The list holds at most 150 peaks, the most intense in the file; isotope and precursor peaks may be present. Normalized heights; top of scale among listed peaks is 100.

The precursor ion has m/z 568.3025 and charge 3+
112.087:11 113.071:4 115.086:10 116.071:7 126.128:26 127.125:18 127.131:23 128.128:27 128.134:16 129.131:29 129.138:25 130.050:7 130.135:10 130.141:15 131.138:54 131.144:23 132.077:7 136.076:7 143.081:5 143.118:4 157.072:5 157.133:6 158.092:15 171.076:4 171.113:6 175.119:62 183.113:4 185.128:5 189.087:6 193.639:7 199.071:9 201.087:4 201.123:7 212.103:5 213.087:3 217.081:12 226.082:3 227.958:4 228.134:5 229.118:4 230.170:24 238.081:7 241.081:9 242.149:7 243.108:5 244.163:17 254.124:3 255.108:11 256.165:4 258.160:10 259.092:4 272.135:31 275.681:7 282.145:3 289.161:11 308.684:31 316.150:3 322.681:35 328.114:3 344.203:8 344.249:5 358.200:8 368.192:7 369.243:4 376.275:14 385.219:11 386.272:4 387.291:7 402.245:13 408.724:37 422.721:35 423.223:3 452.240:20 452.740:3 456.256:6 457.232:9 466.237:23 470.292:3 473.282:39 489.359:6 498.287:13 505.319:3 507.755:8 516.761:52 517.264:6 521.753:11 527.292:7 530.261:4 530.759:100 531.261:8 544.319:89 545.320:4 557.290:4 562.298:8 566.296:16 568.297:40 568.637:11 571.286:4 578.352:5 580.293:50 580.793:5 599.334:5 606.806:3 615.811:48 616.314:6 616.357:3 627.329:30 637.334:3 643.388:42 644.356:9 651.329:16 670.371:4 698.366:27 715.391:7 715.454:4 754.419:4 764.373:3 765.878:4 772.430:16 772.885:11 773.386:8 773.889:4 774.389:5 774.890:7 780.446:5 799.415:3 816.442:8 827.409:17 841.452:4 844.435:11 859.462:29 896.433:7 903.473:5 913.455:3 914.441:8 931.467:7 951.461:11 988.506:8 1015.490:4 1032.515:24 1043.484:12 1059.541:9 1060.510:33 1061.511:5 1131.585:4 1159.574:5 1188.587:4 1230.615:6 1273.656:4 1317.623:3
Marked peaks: 175.12 -> y1, 289.16 -> y2, 402.25 -> y3, 473.28 -> y4, 544.32 -> y5, 643.39 -> y6, 772.43 -> y7, 859.46 -> y8, 988.51 -> y9, 1059.54 -> y10, 1188.59 -> y11, 1317.62 -> y12, 386.27 -> b1, 193.64 -> b1 2+, 258.16 -> b2 2+, 644.36 -> b3, 322.68 -> b3 2+, 715.39 -> b4, 358.20 -> b4 2+, 844.44 -> b5, 422.72 -> b5 2+, 931.47 -> b6, 466.24 -> b6 2+, 1060.51 -> b7, 530.76 -> b7 2+, 1159.57 -> b8, 580.29 -> b8 2+, 1230.62 -> b9, 615.81 -> b9 2+, 651.33 -> b10 2+, 158.09 -> y1-NH3, 272.14 -> y2-NH3, 385.22 -> y3-NH3, 456.26 -> y4-NH3, 527.29 -> y5-NH3, 754.42 -> y7-H2O, 841.45 -> y8-H2O, 498.29 -> b2-NH3, 627.33 -> b3-NH3, 698.37 -> b4-NH3, 827.41 -> b5-NH3, 913.46 -> b6-H2O, 914.44 -> b6-NH3, 457.23 -> b6-H2O 2+, 1043.48 -> b7-NH3, 521.75 -> b7-H2O 2+, 571.29 -> b8-H2O 2+, 606.81 -> b9-H2O 2+, 616.36 -> a3, 816.44 -> a5, 903.47 -> a6, 1032.52 -> a7, 1131.59 -> a8, 562.30 -> parent-H2O 3+, 115.09 -> internal AA-CO, 143.08 -> internal AA, 143.12 -> internal VA-CO, 157.13 -> internal AL-CO, 171.11 -> internal VA, 185.13 -> internal AL, 189.09 -> internal ES-CO, 199.07 -> internal ES-H2O, 201.09 -> internal EA, 201.12 -> internal EV-CO, 217.08 -> internal ES, 228.13 -> internal LN, 229.12 -> internal EV, 241.08 -> internal EE-H2O, 242.15 -> internal VAA, 256.17 -> internal AAL, 259.09 -> internal EE, 316.15 -> internal SEV, 112.09 -> imm R-NH3, 230.17 -> cleaved tag, 126.13 -> reporter ion, 127.13 -> reporter ion, 127.13 -> reporter ion, 128.13 -> reporter ion, 128.13 -> reporter ion, 129.13 -> reporter ion, 129.14 -> reporter ion, 130.14 -> reporter ion, 130.14 -> reporter ion, 131.14 -> reporter ion, 131.14 -> reporter ion, 423.22 -> b5 2+ iso1, 531.26 -> b7 2+ iso1, 545.32 -> y5 iso1, 580.79 -> b8 2+ iso1, 616.31 -> b9 2+ iso1, 1061.51 -> b7 iso1
Candidate peptides:
* (tmt)-REEAESEVAALNR: 0.99
PTMs: a TMT 6/10/11-plex tag on the N-terminus | Formula: C67[13C]4H120N21[15N]O26 | Share of listed intensity explained: 74% | Backbone bonds with an ion: 12 of 12 | Observed mass: 1701.886 Da | Residues whose order the peaks leave open: none

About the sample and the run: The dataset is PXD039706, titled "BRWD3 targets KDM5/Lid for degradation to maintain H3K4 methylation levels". Taxon: Drosophila melanogaster. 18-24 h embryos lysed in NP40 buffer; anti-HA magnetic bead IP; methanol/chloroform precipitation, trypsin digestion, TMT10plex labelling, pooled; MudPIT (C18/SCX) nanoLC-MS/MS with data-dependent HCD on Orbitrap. Conditions of this sample: material: embryos; time: 18-24 h after egg laying; extract: anti-HA immunoprecipitation; mixed conditions: BRWD3-HA IP and Oregon-R control IP, 3 replicates each. Digested with trypsin. Instrument = Orbitrap Fusion; fragmentation = HCD.